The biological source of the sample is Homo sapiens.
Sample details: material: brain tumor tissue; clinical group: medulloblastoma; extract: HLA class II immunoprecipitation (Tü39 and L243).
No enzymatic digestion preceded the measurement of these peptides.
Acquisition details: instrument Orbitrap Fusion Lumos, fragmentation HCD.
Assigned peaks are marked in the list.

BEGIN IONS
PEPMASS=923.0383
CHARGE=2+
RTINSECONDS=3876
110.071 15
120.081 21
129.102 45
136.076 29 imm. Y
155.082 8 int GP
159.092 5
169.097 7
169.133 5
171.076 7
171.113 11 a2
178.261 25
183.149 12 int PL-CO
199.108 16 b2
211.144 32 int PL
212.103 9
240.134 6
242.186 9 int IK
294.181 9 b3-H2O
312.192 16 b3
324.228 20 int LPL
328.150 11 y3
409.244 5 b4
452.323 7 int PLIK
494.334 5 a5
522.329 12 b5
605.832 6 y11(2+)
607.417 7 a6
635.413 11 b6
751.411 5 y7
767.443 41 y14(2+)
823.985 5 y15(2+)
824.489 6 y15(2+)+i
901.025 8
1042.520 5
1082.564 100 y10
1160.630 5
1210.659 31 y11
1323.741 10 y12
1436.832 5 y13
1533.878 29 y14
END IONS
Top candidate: TPLPLIKPYAGPRLPPD, 99%
Modifications: none
Calculated mass: 1844.0560 Da
Error: +3.3 ppm
Intensity explained: 74%
Cleavages seen: 8 of 16
Order not fixed by the main ion series: T1-P2, P8-A10, G11-L14, P15-D17